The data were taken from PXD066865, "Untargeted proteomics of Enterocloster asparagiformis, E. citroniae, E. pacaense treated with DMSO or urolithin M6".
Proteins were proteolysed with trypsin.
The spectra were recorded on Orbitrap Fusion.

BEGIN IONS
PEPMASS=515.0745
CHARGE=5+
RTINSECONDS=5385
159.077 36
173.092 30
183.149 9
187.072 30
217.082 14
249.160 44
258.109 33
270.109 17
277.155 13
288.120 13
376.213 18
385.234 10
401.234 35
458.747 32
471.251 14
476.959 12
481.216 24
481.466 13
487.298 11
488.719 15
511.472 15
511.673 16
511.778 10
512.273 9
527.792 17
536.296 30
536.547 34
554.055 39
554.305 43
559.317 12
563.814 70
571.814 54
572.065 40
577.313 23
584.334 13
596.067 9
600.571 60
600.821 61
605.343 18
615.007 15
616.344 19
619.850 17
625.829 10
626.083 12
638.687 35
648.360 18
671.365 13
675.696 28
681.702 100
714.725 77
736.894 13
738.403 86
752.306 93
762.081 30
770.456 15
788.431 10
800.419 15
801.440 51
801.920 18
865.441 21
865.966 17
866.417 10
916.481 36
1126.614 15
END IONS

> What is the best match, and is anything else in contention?
- ATDAAVEAIKEMSKPIN(+0.98)GKEQIAR - almost certain, 98%

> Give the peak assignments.
487.298 (y4) | 616.344 (y5) | 401.234 (y7 2+) | 916.481 (y8) | 458.747 (y8 2+) | 1126.614 (y10) | 563.814 (y10 2+) | 376.213 (y10 3+) | 736.894 (y13 2+) | 577.313 (y15 3+) | 615.007 (y16 3+) | 638.687 (y17 3+) | 681.702 (y18 3+) | 714.725 (y19 3+) | 738.403 (y20 3+) | 762.081 (y21 3+) | 800.419 (y22 3+) | 173.092 (b2) | 288.120 (b3) | 270.109 (b3-H2O) | 511.472 (parent-H2O 5+) | 511.673 (parent-NH3 5+) | 159.077 (int(DA-CO)) | 187.072 (int(DA)) | 217.082 (int(TD)) | 258.109 (int(EQ))

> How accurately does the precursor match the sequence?
The calculated value is m/z 515.0748, and the resulting error is -0.5 ppm.